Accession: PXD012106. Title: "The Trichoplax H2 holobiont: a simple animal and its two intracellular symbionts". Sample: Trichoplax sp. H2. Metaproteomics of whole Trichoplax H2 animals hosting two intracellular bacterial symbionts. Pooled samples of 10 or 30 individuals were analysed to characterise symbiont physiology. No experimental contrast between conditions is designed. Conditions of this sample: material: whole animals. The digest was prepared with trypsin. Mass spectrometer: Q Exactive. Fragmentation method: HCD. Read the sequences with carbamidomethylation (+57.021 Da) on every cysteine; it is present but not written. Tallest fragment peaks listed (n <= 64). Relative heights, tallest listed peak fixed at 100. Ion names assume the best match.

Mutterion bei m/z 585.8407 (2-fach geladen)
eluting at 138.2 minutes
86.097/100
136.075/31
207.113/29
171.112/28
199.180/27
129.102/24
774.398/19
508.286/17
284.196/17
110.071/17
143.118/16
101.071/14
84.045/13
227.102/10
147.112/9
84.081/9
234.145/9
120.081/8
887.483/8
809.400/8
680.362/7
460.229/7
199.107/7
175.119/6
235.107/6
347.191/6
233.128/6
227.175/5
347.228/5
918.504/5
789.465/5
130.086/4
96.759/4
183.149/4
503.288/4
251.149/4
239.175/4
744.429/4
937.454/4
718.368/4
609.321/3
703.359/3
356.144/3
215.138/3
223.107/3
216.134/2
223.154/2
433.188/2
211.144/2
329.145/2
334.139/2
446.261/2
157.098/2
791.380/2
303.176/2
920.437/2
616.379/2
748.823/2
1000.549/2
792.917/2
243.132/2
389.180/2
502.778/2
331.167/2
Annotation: y_1 +K (147.112) | y_3 +AE (347.191) | y_4 +V (446.261) | y_6 +QE (703.359) | y_7 +A (774.398) | y_8 +I (887.483) | b_2 +VA (171.112) | b_3 +L (284.196) | y_1-H2O (129.102) | y_1-NH3 (130.086) | a_2 (143.118) | int AQE (329.145) | immonium E-H2O (84.045) | immonium K-NH3 (84.081) | immonium L/I (86.097) | immonium Q (101.071)
Call: VALIAQEVAEK
Confidence: very strong
Not ruled out: none close
Modifications: none | Formula: C52H91N13O17 | Theoretical neutral mass: 1169.6656 Da | Matched intensity: 49% | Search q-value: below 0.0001 | Protein: AAA+ ATPase domain-containing protein (TRIADDRAFT_20411, B3RPT9) | Location: 3110-3120 | Measured neutral mass: 1169.667 Da | Order taken from the database: V1-A2, Q6-E7, A9-E10
Likely co-fragmented peptide: AYQEAFDLSK, charge 2, m/z 586.29; its peaks: y_2 (234.145) | b_2 (235.107) | y_3 (347.228) | y_5 (609.321) | y_6 (680.362) | y_7 (809.400) | y_8 (937.454)